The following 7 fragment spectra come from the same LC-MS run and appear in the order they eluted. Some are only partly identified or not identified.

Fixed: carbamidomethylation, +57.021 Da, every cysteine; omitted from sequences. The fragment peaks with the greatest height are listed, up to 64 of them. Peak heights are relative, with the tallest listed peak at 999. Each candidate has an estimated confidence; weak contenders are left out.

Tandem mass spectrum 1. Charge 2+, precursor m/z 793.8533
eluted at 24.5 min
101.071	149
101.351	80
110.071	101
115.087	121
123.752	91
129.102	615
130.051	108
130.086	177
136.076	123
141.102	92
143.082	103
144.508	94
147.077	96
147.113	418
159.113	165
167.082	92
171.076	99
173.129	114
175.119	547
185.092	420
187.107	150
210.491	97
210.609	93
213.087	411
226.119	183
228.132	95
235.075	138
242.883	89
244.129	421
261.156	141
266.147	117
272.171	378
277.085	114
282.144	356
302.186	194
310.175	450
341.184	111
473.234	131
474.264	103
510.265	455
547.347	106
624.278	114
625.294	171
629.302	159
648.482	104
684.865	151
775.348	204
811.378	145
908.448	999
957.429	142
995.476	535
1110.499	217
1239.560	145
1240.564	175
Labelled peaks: y1 = 175.119, y4 = 510.265, y5 = 625.294, y8 = 908.448, y9 = 995.476, y10 = 1110.499, y11 = 1239.560, a2 = 173.129, imm(Y) = 136.076, y11+i = 1240.564
Sequence: LSM[Oxidation]EDSPSVDYTAR
Estimated probability: 0.99
Also possible: nothing close

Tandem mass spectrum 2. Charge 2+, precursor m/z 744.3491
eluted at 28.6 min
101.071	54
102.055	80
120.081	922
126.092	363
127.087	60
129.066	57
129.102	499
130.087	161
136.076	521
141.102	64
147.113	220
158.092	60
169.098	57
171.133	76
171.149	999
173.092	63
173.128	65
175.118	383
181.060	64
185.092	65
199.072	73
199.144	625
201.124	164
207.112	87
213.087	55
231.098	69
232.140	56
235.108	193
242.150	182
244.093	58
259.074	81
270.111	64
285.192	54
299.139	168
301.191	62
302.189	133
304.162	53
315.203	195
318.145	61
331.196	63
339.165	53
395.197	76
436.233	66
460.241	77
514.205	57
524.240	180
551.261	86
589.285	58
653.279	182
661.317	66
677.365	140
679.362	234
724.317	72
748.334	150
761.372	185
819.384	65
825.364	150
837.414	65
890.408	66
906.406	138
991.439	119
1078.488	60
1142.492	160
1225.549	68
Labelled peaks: y1 = 147.113, y3 = 395.197, y4 = 524.240, y5 = 653.279, y6 = 724.317, y7 = 825.364, y10 = 1142.492, b2 = 199.144, y1-H2O = 129.102, y1-NH3 = 130.087, y3-CH4SO = 331.196, y4-CH4SO = 460.241, y5-CH4SO = 589.285, y7-CH4SO = 761.372, y8-CH4SO = 890.408, y10-CH4SO = 1078.488, a2 = 171.149, imm(E) = 102.055, imm(F) = 120.081
Sequence: VVFSTETAEEM[Oxidation]TK
Estimated probability: 0.99
Also possible: nothing close

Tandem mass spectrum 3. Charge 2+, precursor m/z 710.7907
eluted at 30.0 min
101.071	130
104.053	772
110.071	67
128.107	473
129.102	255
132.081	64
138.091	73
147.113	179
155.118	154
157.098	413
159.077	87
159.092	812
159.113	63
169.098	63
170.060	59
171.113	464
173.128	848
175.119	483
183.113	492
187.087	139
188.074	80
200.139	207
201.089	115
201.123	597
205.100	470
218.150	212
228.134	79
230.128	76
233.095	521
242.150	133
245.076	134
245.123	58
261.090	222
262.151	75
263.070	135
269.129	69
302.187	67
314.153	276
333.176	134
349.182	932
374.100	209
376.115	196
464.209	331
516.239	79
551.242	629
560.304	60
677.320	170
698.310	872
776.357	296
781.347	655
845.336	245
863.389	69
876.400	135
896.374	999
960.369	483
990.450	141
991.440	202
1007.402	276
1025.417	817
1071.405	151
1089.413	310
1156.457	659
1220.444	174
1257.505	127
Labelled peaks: y1 = 175.119, y2 = 262.151, y3 = 349.182, y4 = 464.209, y5 = 551.242, y6 = 698.310, y7 = 845.336, y8 = 960.369, y9 = 1089.413, y10 = 1220.444, b2 = 201.123, y2-NH3 = 245.123, y7-CH4SO = 781.347, y8-CH4SO = 896.374, y9-CH4SO = 1025.417, y9-H2O = 1071.405, y10-CH4SO = 1156.457, y11-CH4SO = 1257.505, b2-H2O = 183.113, b3-H2O = 314.153, a2 = 173.128, internal TM-CO = 205.100, internal TM = 233.095, internal ED = 245.076, internal ME = 261.090, internal DM[Oxidation] = 263.070, internal MED = 376.115, imm(M) = 104.053
Sequence: VTMEDM[Oxidation]FSDSSR
Estimated probability: 0.99
Also possible: nothing close

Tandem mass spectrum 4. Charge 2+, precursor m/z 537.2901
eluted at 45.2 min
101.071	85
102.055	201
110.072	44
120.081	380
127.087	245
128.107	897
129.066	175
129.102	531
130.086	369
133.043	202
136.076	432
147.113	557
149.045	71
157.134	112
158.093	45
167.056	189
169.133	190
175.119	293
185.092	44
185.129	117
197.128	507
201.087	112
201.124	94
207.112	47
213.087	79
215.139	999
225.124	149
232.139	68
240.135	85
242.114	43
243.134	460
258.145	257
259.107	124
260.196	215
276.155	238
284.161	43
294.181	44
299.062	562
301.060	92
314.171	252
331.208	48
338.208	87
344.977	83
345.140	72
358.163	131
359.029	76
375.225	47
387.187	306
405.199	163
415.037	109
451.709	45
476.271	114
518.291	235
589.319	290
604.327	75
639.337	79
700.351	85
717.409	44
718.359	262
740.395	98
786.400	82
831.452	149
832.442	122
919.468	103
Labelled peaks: y1 = 147.113, y2 = 276.155, y3 = 405.199, y5 = 589.319, y6 = 718.359, y7 = 831.452, b2 = 243.134, y1-H2O = 129.102, y1-NH3 = 130.086, y2-H2O = 258.145, y3-H2O = 387.187, y6-H2O = 700.351, b2-H2O = 225.124, b3-H2O = 338.208, a1 = 102.055, a2 = 215.139, internal LEA = 314.171
Sequence: EILEAIEEK
Estimated probability: 0.99
Also possible: nothing close

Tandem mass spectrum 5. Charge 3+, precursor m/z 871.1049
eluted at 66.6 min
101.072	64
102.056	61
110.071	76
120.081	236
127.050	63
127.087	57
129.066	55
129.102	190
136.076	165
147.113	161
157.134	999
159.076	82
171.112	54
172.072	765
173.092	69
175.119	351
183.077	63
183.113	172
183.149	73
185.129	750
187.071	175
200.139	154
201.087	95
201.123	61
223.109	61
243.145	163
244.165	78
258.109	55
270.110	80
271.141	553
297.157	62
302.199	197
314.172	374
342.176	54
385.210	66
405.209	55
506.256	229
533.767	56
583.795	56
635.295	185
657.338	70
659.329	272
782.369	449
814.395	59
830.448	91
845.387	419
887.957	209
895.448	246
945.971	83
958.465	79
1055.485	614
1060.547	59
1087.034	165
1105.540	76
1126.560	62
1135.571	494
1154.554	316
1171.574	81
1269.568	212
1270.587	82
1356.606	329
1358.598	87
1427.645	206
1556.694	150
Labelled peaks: y1 = 175.119, y7 = 659.329, y9 = 845.387, y10 = 958.465, y11 = 1105.540, y16(2+) = 830.448, y17(2+) = 887.957, y21(2+) = 1087.034, y22(2+) = 1135.571, b2 = 172.072, b3 = 271.141, b4 = 342.176, y22-H2O(2+) = 1126.560, a3 = 243.145, imm(Q) = 101.072, imm(E) = 102.056, imm(F) = 120.081
Sequence: GNVAPPADDDRISVVFIGEGGAQNGR
Estimated probability: 0.90
Also possible: nothing close

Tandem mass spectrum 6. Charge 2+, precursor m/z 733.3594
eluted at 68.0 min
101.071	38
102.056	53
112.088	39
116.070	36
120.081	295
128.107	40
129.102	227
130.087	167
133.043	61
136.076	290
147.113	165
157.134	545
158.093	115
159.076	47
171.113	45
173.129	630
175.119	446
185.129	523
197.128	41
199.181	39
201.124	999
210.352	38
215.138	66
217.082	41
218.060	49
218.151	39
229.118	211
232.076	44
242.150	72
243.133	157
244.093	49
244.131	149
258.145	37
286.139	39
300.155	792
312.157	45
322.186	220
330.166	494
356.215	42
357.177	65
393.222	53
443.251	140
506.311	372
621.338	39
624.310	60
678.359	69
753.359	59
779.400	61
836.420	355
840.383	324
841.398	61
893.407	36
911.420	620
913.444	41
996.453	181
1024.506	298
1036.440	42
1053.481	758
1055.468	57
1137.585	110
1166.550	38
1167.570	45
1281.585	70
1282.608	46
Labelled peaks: y1 = 175.119, y2 = 322.186, y3 = 393.222, y4 = 506.311, y5 = 621.338, y6 = 678.359, y7 = 779.400, y8 = 836.420, y9 = 996.453, y10 = 1053.481, y11 = 1166.550, y12 = 1281.585, b2 = 185.129, b3 = 300.155, y1-NH3 = 158.093, y10-NH3 = 1036.440, b11-H2O = 1055.468, a2 = 157.134, internal GT = 159.076, internal IG = 171.113, internal LD-CO = 201.124, internal GC = 218.060, internal LD = 229.118, internal DIG = 286.139, internal GDIA = 357.177, imm(R-NH3) = 112.088, imm(F) = 120.081, imm(C(cam)) = 133.043
Sequence: ALDIGCGTGDIAFR
Estimated probability: 0.99
Also possible: nothing close

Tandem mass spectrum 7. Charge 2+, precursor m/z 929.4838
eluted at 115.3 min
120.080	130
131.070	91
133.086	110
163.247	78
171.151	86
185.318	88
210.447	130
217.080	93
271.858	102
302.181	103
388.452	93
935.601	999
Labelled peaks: y8 = 935.601, b2 = 217.080, imm(F) = 120.080
Sequence: TDLEDSFDPPLVQILR
Estimated probability: 0.60
Also possible: nothing close

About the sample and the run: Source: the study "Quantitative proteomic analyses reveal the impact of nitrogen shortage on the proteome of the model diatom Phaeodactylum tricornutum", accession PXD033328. The sample was taken from Phaeodactylum tricornutum. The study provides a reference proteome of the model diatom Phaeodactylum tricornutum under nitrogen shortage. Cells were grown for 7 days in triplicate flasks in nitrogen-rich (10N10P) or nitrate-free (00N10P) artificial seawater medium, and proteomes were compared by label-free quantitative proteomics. Protein digestion was performed with trypsin. Fragmentation was carried out by HCD, with Q Exactive HF as the instrument.